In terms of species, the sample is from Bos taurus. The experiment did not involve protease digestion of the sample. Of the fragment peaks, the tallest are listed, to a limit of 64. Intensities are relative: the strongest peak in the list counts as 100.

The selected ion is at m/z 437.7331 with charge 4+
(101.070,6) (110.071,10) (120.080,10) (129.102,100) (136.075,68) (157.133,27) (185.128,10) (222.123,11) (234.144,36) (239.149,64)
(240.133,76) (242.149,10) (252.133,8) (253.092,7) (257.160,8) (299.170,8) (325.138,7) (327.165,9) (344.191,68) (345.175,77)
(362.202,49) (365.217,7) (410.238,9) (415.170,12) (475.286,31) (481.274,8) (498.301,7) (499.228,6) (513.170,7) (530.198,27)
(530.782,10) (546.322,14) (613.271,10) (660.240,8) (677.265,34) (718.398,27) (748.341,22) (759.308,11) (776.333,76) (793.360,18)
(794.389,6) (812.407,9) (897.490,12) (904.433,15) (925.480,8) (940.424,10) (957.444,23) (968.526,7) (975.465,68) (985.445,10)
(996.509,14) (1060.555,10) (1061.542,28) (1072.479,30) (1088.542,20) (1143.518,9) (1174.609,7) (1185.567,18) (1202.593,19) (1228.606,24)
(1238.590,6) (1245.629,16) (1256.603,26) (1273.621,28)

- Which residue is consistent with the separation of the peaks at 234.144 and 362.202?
  The gap comes to 128.058. The residue that fits is glutamine (Q), residue mass 128.059.

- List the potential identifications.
  YNHDFVKAINAIQKS (confidence 0.99)

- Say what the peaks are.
  y3-NH3 = 345.18; b6 = 776.33; b8 = 975.47; imm. Y = 136.08; y3-H2O = 344.19; y3 = 362.20; y2 = 234.14; b5 = 677.27; y4 = 475.29; b11 = 1273.62; int(AI-CO) = 157.13; b4 = 530.20; b11-NH3 = 1256.60; a6 = 748.34; b9 = 1088.54; b10 = 1202.59; b10-NH3 = 1185.57; a11 = 1245.63; b7 = 904.43; y5 = 546.32; b3 = 415.17; b6-NH3 = 759.31; imm. F = 120.08; a9 = 1060.56; imm. H = 110.07; int(IQ) = 242.15; int(AI) = 185.13; int(AIN) = 299.17; b5-NH3 = 660.24; int(QK) = 257.16; b4-NH3 = 513.17; int(HD) = 253.09; int(HDFV) = 499.23; imm. Q = 101.07

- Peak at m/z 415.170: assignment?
  You are looking at b3 at m/z 415.170, which corresponds to the first 3 residues (YNH), charge 1+.

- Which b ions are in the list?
  b3, b4, b5, b6, b7, b8, b9, b10 and b11.

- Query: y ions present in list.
  y2, y3, y4 and y5.